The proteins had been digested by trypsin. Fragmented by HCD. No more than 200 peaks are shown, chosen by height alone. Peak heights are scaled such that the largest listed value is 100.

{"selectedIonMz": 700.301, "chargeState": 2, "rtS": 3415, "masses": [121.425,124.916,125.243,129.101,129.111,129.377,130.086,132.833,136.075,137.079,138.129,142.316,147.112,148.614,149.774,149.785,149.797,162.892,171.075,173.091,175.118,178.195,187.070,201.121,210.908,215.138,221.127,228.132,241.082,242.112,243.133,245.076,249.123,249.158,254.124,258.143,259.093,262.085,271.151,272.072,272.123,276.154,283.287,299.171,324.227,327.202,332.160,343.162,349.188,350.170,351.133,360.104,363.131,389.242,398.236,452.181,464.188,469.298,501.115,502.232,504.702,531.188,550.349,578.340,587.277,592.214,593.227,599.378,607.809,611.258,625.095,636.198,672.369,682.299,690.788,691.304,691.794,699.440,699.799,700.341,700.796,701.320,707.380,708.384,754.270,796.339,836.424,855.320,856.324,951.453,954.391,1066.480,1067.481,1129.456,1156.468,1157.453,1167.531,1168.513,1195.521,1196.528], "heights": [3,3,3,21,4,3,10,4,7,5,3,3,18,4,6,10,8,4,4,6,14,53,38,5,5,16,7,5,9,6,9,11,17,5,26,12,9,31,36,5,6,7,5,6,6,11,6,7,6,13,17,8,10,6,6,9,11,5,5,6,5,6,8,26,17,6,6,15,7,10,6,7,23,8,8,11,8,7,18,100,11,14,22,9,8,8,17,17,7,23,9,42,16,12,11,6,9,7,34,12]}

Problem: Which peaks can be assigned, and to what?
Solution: y10 at 1129.456 | b2 at 271.151 | b5 at 578.340 | b6 at 707.380 | b7 at 836.424 | b8 at 951.453 | b9 at 1066.480 | b10 at 1195.521 | y2-H2O at 187.070 | b2-NH3 at 254.124 | a5 at 550.349 | a10 at 1167.531 | p-NH3²⁺ at 691.794 | EDD internal at 360.104 | b6+i at 708.384 | b9+i at 1067.481 | b10+i at 1196.528

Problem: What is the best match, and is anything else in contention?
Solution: NRPPLEEDDEEG
Match probability: 0.99

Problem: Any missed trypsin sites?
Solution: No, none.